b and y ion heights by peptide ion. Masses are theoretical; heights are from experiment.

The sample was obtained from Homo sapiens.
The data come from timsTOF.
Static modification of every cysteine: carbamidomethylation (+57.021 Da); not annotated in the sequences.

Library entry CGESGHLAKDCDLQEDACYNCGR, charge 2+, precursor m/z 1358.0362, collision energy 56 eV
506.2140, 86% = y_4; 628.2144, 100% = b_6; 741.2985, 58% = b_7; 900.3451, 10% = y_7; 1272.4731, 55% = y_10

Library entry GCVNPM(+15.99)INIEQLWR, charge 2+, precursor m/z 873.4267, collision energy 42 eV
317.1278, 30% = b_3; 361.1983, 100% = y_2; 474.2823, 67% = y_3; 602.3409, 51% = y_4; 675.2589, 30% = b_6; 731.3835, 44% = y_5; 788.3430, 89% = b_7; 958.5105, 22% = y_7
1015.4700, 24% = b_9; 1071.5946, 17% = y_8; 1315.6827, 32% = y_10; 1429.7256, 37% = y_11

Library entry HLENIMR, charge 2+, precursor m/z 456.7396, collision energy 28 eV
175.1190, 60% = y_1; 380.1928, 67% = b_3; 419.2435, 88% = y_3; 607.3198, 98% = b_5; 662.3290, 52% = y_5; 775.4131, 100% = y_6

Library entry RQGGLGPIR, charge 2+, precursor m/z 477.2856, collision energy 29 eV
285.1670, 21% = b_2; 342.1884, 32% = b_3; 385.2558, 32% = y_3; 399.2099, 26% = b_4; 442.2773, 38% = y_4; 512.2939, 45% = b_5; 569.3154, 100% = b_6; 612.3828, 35% = y_6
666.3682, 20% = b_7; 669.4042, 95% = y_7; 779.4523, 37% = b_8; 797.4628, 38% = y_8

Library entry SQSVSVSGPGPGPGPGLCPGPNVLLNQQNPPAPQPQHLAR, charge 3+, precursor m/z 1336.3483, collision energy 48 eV
886.4265, 68% = b_10; 946.5217, 100% = y_8; 961.5214, 36% = y_17(2+); 1114.6116, 12% = y_10; 1137.5535, 58% = b_13; 1193.6405, 88% = y_22(2+); 1330.1979, 86% = y_24(2+)